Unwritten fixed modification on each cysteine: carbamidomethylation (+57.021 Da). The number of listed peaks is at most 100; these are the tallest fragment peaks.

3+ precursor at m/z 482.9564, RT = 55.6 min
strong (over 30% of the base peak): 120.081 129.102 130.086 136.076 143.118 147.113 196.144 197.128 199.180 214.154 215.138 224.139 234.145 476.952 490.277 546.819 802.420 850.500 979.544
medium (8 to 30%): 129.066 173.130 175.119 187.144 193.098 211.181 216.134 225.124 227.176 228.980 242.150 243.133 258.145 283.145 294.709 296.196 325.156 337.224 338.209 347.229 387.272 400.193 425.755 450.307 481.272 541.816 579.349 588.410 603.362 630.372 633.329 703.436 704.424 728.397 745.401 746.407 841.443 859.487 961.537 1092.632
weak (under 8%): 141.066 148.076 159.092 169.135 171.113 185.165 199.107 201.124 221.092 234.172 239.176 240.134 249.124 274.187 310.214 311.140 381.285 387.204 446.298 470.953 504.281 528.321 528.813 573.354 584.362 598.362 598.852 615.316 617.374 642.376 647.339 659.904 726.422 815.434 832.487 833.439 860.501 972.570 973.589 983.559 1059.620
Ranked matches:
* QLILEFDK[+14.0157]VISK 0.90
Mods: methylation on K8; Formula: C68H115N15O19; Share of listed intensity explained: 56%; Bonds covered: 11 of 11; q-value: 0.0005; Precursor neutral mass: 1445.847 Da; Order taken from the database: none
Assigned peaks: 120.081 imm. F, 129.102 y1-H2O, 130.086 y1-NH3, 147.113 y1, 173.130 internal IS-CO, 199.180 internal LI-CO, 201.124 internal IS, 214.154 a2, 215.138 y4-NH3 2+, 216.134 y2-H2O, 224.139 b2-H2O, 225.124 b2-NH3, 227.176 internal LI, 234.145 y2, 242.150 b2, 243.133 internal LE, 258.145 internal DK[+14.0157], 294.709 y5 2+, 337.224 b3-H2O, 338.209 b3-NH3, 347.229 y3, 425.755 y7 2+, 446.298 y4, 450.307 b4-H2O, 476.952 parent-H2O 3+, 481.272 y8-H2O 2+, 490.277 y8 2+, 504.281 internal FDK[+14.0157]V, 541.816 b9-H2O 2+, 546.819 y9 2+, 579.349 b5-H2O, 588.410 y5, 598.362 b10-H2O 2+, 598.852 b10-NH3 2+, 603.362 y10 2+, 659.904 y11 2+, 703.436 y6, 726.422 b6-H2O, 832.487 y7-H2O, 841.443 b7-H2O, 850.500 y7, 961.537 y8-H2O, 979.544 y8, 983.559 b8-H2O, 1092.632 y9

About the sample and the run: Conditions of this sample: organism: Metallosphaera javensis; material: whole cells; treatment: none (host monoculture). Proteins were proteolysed with trypsin. MS instrument: Orbitrap Exploris 480 | fragmentation: HCD.